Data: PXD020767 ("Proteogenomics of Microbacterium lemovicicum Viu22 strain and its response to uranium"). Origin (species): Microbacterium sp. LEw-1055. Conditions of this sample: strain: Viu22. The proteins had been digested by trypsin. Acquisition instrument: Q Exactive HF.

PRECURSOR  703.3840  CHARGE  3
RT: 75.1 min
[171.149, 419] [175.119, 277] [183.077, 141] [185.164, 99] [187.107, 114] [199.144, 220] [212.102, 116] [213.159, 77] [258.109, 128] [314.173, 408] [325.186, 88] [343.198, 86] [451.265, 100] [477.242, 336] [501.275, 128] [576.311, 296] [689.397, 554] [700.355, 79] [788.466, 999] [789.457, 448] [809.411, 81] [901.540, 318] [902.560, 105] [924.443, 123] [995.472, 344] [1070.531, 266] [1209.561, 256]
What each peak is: y1 175.119; y5 477.242; y6 576.311; y7 689.397; y8 788.466; y9 901.540; b3 258.109; b10 1070.531; b2-H2O 183.077; internal-IV-CO 185.164; internal-IV 213.159
Top candidate: EAGIKVEDIDHIVLVGGSTR (0.90)
Monoisotopic mass: 2107.1273 Da | Precursor mass error: +1.3 ppm | Explained intensity: 53% | Order not fixed by the main ion series: E1-G3, I4-D10, G16-T19